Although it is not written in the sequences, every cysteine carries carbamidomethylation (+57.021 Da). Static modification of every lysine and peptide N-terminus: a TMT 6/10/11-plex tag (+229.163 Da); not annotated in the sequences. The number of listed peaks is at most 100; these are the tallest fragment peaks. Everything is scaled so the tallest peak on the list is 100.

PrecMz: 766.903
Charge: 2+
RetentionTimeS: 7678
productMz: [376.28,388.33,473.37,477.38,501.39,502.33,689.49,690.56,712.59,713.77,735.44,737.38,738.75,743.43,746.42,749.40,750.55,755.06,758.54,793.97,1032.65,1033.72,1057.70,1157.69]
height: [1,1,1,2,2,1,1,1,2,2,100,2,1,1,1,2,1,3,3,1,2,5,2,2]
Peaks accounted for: -
Best match: M(ox)WEELPEVVR (prob. 60%); AIDCM(ox)SHPK (prob. 10%); another sequence or form (prob. 30%)
The fragments do not clearly separate these candidates.
Measured neutral mass: 1531.791 Da

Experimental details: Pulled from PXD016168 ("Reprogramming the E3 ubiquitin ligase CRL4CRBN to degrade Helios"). Species sampled: Homo sapiens. The sample: run type: fraction series; strain: Jurkat; material: cells; health: T-cell acute lymphoblastic leukemia cell line; time: 4 hours; tmt channels: vehicle (DMSO) x3, ALV1 1 µM, ALV2 1 µM; fraction: 14. The sample was digested using trypsin. Fragment spectra were generated by CID and measured on Orbitrap Fusion Lumos. MS2 resolution: low (0.5 m/z tolerance).